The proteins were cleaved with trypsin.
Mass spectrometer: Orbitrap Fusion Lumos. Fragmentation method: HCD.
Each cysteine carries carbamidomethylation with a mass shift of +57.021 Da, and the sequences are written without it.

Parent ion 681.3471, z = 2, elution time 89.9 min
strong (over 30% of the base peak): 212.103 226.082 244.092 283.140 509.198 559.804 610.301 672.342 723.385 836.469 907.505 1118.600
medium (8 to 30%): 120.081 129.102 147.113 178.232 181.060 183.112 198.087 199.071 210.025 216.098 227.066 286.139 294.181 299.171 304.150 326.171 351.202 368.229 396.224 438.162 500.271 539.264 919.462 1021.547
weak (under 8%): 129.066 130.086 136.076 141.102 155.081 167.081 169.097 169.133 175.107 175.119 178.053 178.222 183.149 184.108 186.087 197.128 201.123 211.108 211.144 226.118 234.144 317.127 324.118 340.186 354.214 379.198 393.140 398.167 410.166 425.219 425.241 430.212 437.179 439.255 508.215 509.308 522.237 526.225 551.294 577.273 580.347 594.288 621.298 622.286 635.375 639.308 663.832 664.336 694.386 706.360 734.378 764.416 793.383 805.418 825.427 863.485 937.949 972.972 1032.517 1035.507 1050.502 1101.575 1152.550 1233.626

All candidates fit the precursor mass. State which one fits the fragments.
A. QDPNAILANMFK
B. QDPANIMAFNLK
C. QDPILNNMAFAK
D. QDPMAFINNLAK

Choice A (QDPNAILANMFK).

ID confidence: 0.99
Fragment matches: 723.385 = y6, 1118.600 = y10, 836.469 = y7, 509.198 = b5-NH3, 610.301 = y5, 212.103 = int PN, 907.505 = y8, 226.082 = b2-H2O, 283.140 = int PNA, 672.342 = prec-H2O²⁺, 244.092 = b2, 559.804 = y10²⁺, 1021.547 = y9, 438.162 = b4-NH3, 294.181 = y2, 227.066 = b2-NH3, 539.264 = y4, 216.098 = a2, 396.224 = int PNAI, 120.081 = imm(F), 129.102 = y1-H2O, 147.113 = y1, 299.171 = int NAI, 919.462 = b9-H2O, 1101.575 = y10-NH3, 184.108 = int PN-CO, 508.215 = b5-H2O, 425.219 = y3, 622.286 = b6-NH3, 1050.502 = b10-H2O, 621.298 = b6-H2O, 130.086 = y1-NH3, 317.127 = int ANM, 734.378 = b7-H2O, 1233.626 = y11, 398.167 = int DPNA, 522.237 = y4-NH3, 509.308 = int PNAIL, 186.087 = int NA, 526.225 = b5, 430.212 = int LANM, 324.118 = b3-NH3, 639.308 = b6, 706.360 = y6-NH3, 551.294 = y10-NH3²⁺, 805.418 = b8-H2O, 437.179 = b4-H2O, 580.347 = int PNAILA